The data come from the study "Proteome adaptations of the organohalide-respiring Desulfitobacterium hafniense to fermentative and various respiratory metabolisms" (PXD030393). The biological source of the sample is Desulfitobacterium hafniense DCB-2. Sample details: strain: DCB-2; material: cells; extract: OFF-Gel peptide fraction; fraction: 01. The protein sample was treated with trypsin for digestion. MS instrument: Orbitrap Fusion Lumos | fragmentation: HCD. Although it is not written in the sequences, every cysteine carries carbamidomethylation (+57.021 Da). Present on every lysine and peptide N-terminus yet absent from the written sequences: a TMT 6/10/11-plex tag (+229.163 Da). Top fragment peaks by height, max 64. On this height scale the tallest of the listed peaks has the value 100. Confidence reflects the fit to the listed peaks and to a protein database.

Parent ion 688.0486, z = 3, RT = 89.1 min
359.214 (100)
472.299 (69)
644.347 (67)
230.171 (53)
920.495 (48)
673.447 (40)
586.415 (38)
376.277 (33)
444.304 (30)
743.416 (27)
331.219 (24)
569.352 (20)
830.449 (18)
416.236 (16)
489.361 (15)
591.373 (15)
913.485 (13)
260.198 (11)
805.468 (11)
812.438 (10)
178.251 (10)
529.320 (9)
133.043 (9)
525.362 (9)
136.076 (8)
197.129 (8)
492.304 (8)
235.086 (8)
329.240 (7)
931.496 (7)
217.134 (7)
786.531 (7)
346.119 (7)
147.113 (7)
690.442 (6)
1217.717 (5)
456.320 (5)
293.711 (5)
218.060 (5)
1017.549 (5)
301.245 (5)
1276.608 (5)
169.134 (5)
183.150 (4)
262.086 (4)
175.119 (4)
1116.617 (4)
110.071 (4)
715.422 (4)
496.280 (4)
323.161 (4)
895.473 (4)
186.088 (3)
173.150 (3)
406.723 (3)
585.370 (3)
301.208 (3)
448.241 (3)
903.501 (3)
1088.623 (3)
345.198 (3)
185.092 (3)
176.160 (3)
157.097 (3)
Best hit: ADIDVSTCGQISPLK, probability 99%
Elemental formula: C83[13C]8H154N20[15N]2O29S
Intensity explained: 44%
Protein match: S-adenosylmethionine decarboxylase proenzyme (speD, B8G177)
Species: Desulfitobacterium hafniense
Neutral mass: 2061.124 Da
Residues whose order the peaks leave open: C8-Q10
Annotated peaks: 133.04 = immonium C(cam) | 230.17 = intact tag | 293.71 = y3++ | 301.21 = b1 | 346.12 = int. CGQ | 376.28 = y1 | 416.24 = b2 | 489.36 = y2 | 529.32 = b3 | 586.42 = y3 | 644.35 = b4 | 673.45 = y4 | 715.42 = a5 | 743.42 = b5 | 786.53 = y5 | 812.44 = b6-H2O | 830.45 = b6 | 903.50 = a7 | 913.49 = b7-H2O | 931.50 = b7 | 1276.61 = b10